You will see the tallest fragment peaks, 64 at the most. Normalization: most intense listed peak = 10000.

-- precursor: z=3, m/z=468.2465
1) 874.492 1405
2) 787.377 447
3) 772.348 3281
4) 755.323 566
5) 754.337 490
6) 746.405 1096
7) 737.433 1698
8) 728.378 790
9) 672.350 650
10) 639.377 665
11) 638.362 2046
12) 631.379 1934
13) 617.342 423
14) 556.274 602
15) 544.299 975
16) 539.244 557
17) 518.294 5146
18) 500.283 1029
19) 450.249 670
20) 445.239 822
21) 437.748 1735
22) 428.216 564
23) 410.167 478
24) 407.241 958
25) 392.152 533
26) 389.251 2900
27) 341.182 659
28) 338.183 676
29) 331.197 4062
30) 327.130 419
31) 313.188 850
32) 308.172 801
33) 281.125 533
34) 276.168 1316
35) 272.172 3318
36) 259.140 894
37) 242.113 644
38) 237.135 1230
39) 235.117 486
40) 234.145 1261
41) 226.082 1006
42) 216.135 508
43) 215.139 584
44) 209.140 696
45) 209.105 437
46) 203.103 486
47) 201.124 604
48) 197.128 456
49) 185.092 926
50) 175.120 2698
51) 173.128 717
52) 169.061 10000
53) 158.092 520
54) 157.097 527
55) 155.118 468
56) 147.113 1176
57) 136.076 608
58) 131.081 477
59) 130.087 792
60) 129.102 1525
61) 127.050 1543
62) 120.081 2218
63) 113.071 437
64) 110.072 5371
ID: [Delta:H(2)C(2)]-KGESQTDIEITR (prob. 75%)
Measured neutral mass: 1401.718 Da
Peak annotations:
- 155.118: b1
- 158.092: y1-17
- 175.120: y1
- 259.140: y2-17
- 276.168: y2
- 313.188: a3
- 341.182: b3
- 389.251: y3
- 428.216: b4
- 500.283: y4-18
- 518.294: y4
- 539.244: b5-17
- 556.274: b5
- 631.379: y5
- 746.405: y6
- 754.337: b7-18
- 755.323: b7-17
- 772.348: b7

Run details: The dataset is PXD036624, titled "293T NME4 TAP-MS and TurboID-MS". Sample species: Homo sapiens. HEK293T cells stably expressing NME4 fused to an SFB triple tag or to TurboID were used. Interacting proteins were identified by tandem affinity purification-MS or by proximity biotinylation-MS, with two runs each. Experimental condition: strain: HEK293T; material: cells; treatment: bait: NME4. The peptides come from proteins digested with trypsin. Spectra were recorded on Q Exactive HF using HCD fragmentation.